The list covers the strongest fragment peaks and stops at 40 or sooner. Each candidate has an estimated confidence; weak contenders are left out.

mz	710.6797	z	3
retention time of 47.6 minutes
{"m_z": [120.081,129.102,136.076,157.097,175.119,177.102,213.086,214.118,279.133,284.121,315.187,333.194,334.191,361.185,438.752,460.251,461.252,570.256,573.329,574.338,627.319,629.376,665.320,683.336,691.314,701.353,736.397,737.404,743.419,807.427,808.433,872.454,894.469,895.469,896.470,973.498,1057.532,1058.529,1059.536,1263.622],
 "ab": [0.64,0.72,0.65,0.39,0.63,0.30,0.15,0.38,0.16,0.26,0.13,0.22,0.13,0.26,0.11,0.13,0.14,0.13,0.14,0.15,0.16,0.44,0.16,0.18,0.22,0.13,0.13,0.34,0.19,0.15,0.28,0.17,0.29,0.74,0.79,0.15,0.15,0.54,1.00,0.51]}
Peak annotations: imm. F = 120.08; y1+ = 175.12; b2+ = 213.09; b3+ = 284.12; y5++ = 315.19; b7+ = 570.26; y5+ = 629.38; b8-H2O+ = 665.32; b8+ = 683.34; y6+ = 743.42; y7+ = 872.45; y8+ = 973.50; y9-NH3+ = 1057.53
Rank 1: DPAAGGTLVC(cam)NTTENPPLFR
ID confidence: 0.90
Alternative assignments: none in contention
Calculated monoisotopic mass: 2129.0212 Da | Precursor mass error: -1.8 ppm | Intensity explained: 27% | Cleavages seen: 9 of 19 | Observed mass: 2129.017 Da | Order taken from the database: D1-P2, A4-T7, V9-T12, P16-F19

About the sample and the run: Digest: trypsin. Instrument = Q Exactive; fragmentation = HCD.